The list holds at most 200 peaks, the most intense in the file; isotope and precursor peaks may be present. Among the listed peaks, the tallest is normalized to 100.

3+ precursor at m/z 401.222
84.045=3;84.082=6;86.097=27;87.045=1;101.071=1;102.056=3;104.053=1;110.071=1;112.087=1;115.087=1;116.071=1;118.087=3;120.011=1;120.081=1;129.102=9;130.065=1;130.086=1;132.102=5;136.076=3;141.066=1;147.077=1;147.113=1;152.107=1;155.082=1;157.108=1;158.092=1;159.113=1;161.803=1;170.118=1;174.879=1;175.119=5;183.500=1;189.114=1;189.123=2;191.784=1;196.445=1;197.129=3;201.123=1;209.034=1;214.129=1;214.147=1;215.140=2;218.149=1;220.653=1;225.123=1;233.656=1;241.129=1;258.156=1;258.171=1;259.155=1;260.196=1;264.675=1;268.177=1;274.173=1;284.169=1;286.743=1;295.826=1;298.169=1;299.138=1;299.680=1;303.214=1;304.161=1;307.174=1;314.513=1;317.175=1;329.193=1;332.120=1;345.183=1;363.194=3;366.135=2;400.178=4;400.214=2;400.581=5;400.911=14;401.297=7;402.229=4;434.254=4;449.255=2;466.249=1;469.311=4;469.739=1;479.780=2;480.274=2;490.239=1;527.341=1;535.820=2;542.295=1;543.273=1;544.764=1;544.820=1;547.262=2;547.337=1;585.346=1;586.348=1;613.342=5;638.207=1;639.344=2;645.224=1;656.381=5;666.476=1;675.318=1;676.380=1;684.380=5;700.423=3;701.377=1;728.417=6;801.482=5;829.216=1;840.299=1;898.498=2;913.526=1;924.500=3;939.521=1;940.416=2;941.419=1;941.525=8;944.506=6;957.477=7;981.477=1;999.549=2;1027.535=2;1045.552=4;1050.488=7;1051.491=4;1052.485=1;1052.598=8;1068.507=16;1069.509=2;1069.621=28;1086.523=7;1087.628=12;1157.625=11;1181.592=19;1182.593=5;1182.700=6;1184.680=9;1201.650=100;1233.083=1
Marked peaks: 175.119 y1, 304.161 y2, 490.239 y3, 547.262 y4, 675.318 y5, 944.506 y7, 258.156 b2, 527.341 b4, 898.498 b7, 1027.535 b8, 157.108 y1-18, 158.092 y1-17, 542.295 y8-17^2, 241.129 b2-17, 999.549 a8, 1201.650 precursor, 84.045 imm(E-18), 86.097 imm(L/I), 101.071 imm(Q), 102.056 imm(E), 112.087 imm(R-17)
Best match: TRIRQGWER (90%)
Mods: none; Calculated monoisotopic mass: 1200.6476 Da; Share of listed intensity explained: 34%; Bond coverage: 6 of 8; From protein: Metalloreductase STEAP4 (STEAP4, Q687X5); Protein positions: 447-455; Order taken from the database: T1-R2, I3-R4

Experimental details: Sample from Homo sapiens. Experimental condition: material: lung tumor tissue; clinical group: non-small cell lung carcinoma; extract: MHC class I immunoprecipitation (W6/32), eluted peptides. Undigested sample; no protease applied. Instrument of acquisition: orbitrap.